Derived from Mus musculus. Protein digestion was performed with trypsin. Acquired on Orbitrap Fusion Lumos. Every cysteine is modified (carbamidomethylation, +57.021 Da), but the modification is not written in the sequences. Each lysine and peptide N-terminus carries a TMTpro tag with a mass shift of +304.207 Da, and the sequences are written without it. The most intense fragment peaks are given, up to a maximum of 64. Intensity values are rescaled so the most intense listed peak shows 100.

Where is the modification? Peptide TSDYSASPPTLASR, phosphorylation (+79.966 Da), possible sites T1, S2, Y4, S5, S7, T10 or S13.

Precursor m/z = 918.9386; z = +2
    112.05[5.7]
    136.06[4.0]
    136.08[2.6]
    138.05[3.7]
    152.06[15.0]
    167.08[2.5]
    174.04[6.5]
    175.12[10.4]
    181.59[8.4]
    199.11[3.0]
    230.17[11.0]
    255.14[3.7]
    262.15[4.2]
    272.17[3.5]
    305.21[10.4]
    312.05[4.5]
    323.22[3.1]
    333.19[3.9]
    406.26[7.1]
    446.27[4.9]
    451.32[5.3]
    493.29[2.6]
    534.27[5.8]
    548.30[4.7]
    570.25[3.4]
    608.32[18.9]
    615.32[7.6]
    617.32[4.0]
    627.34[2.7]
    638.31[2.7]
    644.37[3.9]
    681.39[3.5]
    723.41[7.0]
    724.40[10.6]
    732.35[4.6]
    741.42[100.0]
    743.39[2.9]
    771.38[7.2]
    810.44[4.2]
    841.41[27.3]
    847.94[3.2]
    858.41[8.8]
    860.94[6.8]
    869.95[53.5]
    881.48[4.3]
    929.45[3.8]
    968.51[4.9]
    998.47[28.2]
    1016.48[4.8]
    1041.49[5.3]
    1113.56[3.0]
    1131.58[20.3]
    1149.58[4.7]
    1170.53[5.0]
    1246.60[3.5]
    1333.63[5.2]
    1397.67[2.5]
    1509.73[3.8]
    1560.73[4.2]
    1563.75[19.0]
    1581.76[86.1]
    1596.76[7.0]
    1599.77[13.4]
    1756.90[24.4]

Localized to S7: TSDYSAS(ph)PPTLASR. Fits S7, not S5: b5 at 858.41 and b6 at 929.45. Ion(s) b4 at 771.38, b5 at 858.41 and b6 at 929.45: match for S7, no match for Y4. Take y6 at 644.37 and y7 at 741.42: this evidence fits S7 and not T10.

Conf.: 99%
Assignments: y7 at 741.42; precursor-H3PO4++ at 869.95; b7-H3PO4 at 998.47; y11-H3PO4 at 1131.58; b3 at 608.32; y7-NH3 at 724.40; cleaved tag at 305.21; y1 at 175.12; b5 at 858.41; b4 at 771.38; b1 at 406.26; y7-H2O at 723.41; y13-H3PO4 at 1333.63; y10-H3PO4 at 968.51; y4 at 446.27; y9-H3PO4 at 881.48; y2 at 262.15; y8-H3PO4 at 810.44; y6 at 644.37; y3 at 333.19; b6 at 929.45; y12-H3PO4 at 1246.60; int PT at 199.11; a4 at 743.39; y6-NH3 at 627.34; imm. Y at 136.08; b2 at 493.29